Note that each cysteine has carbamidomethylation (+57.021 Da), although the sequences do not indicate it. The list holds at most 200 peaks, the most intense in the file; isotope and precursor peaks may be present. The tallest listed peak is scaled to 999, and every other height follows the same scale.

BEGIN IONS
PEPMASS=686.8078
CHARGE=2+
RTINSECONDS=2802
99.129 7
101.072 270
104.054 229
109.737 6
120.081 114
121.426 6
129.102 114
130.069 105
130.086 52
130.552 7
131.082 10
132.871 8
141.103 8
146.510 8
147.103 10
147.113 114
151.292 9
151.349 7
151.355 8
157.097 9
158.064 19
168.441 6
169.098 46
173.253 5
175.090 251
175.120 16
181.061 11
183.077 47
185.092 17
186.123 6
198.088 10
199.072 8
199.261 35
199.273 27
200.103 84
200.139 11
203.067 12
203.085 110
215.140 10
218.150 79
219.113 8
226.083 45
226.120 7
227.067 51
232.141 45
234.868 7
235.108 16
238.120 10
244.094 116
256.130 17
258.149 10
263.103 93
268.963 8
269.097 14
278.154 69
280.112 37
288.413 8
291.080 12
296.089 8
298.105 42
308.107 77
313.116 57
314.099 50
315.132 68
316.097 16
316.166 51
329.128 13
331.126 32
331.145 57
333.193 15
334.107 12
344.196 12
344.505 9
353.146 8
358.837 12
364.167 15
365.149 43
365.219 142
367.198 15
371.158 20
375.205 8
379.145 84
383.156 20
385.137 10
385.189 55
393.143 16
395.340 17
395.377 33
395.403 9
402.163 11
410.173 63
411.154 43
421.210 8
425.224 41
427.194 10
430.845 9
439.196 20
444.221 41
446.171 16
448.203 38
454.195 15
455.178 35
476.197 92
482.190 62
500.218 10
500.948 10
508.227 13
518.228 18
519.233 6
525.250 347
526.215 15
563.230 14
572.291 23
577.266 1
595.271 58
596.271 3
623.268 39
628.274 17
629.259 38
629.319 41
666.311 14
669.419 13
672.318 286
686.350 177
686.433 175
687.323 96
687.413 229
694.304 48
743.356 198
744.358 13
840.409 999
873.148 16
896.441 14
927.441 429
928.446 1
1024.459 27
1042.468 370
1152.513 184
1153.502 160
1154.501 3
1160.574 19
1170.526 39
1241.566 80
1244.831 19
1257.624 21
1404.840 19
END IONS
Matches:
- MAQDSPAFCFAK 0.99
Precursor mass error: +4.3 ppm | Intensity explained: 69% | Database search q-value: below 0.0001 | Neutral mass: 1371.601 Da | Order taken from the database: none
Fragment matches: {"101.072": "Q immonium", "104.054": "M immonium", "120.081": "F immonium", "129.102": "y1-H2O", "130.086": "y1-NH3", "141.103": "int. PA-CO", "147.113": "y1", "157.097": "int. SP-CO", "169.098": "int. PA", "175.090": "a2", "185.092": "int. SP", "200.103": "int. AQ", "200.139": "y2-H2O", "203.067": "int. DS", "203.085": "b2", "218.150": "y2", "219.113": "int. AF", "238.120": "int. SPA-H2O", "244.094": "int. QD", "256.130": "int. SPA", "280.112": "int. FC-CO", "308.107": "int. FC", "313.116": "int. QDS-H2O", "315.132": "int. AQD", "316.166": "int. PAF", "331.126": "int. QDS", "331.145": "b3", "365.219": "y3", "371.158": "int. DSPA", "379.145": "int. AFC", "402.163": "int. AQDS", "446.171": "b4", "455.178": "int. FCF", "476.197": "int. PAFC", "508.227": "y4-NH3", "525.250": "y4", "526.215": "int. AFCF", "623.268": "int. PAFCF", "672.318": "y5", "694.304": "int. PAFCFA", "743.356": "y6", "744.358": "y6 isotope", "840.409": "y7", "927.441": "y8", "928.446": "y8 isotope", "1024.459": "y9-H2O", "1042.468": "y9", "1152.513": "y10-H2O", "1153.502": "y10-NH3", "1154.501": "y10-NH3 isotope", "1170.526": "y10", "1241.566": "y11"}

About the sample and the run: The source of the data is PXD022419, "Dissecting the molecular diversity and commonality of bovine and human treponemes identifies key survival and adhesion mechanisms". The sample: organism: Treponema phagedenis; material: cell pellet. Proteins were digested with trypsin. Note that the instrument was Q Exactive.